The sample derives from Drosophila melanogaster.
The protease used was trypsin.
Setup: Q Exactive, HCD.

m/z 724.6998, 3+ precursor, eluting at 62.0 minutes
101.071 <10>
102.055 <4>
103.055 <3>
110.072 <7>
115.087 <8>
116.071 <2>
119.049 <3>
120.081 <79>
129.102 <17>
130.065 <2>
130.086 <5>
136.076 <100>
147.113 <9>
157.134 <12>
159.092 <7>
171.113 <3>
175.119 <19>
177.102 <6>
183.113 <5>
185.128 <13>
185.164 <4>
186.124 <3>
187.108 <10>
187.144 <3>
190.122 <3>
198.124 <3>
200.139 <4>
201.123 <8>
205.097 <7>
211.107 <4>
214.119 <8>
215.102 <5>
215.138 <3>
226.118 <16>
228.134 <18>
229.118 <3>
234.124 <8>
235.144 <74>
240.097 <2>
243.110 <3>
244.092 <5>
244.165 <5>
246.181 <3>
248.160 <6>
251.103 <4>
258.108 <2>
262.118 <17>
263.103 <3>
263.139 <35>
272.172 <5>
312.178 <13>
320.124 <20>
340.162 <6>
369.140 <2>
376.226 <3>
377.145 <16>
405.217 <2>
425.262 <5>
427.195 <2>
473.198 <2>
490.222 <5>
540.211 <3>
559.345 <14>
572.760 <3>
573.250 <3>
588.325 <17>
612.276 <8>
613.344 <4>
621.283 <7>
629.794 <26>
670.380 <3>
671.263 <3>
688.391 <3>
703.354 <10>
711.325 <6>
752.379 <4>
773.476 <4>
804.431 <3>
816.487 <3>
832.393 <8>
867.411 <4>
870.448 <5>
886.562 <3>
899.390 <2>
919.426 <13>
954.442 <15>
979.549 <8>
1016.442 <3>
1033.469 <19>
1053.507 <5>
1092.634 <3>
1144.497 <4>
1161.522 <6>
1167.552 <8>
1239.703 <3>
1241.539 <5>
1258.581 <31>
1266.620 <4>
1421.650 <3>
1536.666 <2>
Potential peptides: {"FGDLDQQEFIYKEPTLTK": "high, 99%"}
Modifications: none; Chemical formula: C100H150N22O32; Calculated monoisotopic mass: 2171.0787 Da; Precursor mass error: -0.5 ppm; Bond coverage: 11 of 17; Species: Drosophila melanogaster; Observed mass: 2171.078 Da
Annotated peaks: imm Y at 136.076, imm F at 120.081, b3+ at 320.124, y1-H2O+ at 129.102, y5+ at 559.345, imm Q at 101.071, y1+ at 147.113, y8+ at 979.549, b2+ at 205.097, y2+ at 248.160, a2+ at 177.102, y1-NH3+ at 130.086, y14++ at 870.448, imm E at 102.055, y7+ at 816.487, y6+ at 688.391, y13-NH3++ at 804.431, y9+ at 1092.634, y10+ at 1239.703, y6-H2O+ at 670.380, y2-NH3++ at 116.071